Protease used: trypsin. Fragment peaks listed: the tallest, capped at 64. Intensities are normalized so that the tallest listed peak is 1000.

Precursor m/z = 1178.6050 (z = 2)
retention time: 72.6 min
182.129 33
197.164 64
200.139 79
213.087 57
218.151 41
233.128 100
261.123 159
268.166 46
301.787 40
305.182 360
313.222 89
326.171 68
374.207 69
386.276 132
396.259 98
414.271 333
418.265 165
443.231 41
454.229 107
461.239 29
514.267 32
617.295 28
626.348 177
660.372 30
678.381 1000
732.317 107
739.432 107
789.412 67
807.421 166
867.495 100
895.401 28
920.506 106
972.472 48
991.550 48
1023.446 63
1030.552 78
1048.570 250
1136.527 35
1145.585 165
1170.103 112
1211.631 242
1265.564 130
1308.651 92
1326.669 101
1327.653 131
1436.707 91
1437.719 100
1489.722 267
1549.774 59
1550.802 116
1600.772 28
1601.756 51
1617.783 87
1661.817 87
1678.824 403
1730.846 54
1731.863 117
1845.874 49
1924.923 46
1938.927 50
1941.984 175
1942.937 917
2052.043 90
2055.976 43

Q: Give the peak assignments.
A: 218.151 [y(2)+], 305.182 [y(3)+], 418.265 [y(4)+], 678.381 [y(6)+], 807.421 [y(7)+], 920.506 [y(8)+], 991.550 [y(9)+], 1048.570 [y(10)+], 1211.631 [y(11)+], 1326.669 [y(12)+], 1489.722 [y(13)+], 1617.783 [y(14)+], 1730.846 [y(15)+], 1845.874 [y(16)+], 1942.937 [y(17)+], 200.139 [b(2)+], 414.271 [b(4)+], 626.348 [b(6)+], 739.432 [b(7)+], 867.495 [b(8)+], 1030.552 [b(9)+], 1145.585 [b(10)+], 1308.651 [b(11)+], 1436.707 [b(13)+], 1549.774 [b(14)+], 1678.824 [b(15)+], 1938.927 [b(17)+], 2052.043 [b(18)+], 660.372 [y(6)-H2O+], 789.412 [y(7)-H2O+], 1600.772 [y(14)-NH3+], 1924.923 [y(17)-H2O+], 182.129 [b(2)-H2O+], 396.259 [b(4)-H2O+], 1661.817 [b(15)-NH3+], 386.276 [a(4)+], 1170.103 [p-NH3++], 213.087 [internal PD], 233.128 [internal PY-CO], 261.123 [internal PY], 326.171 [internal LPD], 374.207 [internal PYI], 454.229 [internal PDLQ], 461.239 [internal PYIS], 617.295 [internal PDLQY], 732.317 [internal PDLQYD], 1437.719 [b(13)+ isotope]

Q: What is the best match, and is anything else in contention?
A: KATLPDLQYDYGALEPYISAK
ID confidence: almost certain, 99%

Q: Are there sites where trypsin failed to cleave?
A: 1 in total, after K1.

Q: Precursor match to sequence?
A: Calculation gives m/z 1178.6072, hence an error of -1.9 ppm.

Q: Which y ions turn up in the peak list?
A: y2, y3, y4, y6, y7, y8, y9, y10, y11, y12, y13, y14, y15, y16 and y17.

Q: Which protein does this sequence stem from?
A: Superoxide dismutase (SMACR_05700, A0A8S8ZSY2), residues 33 to 53.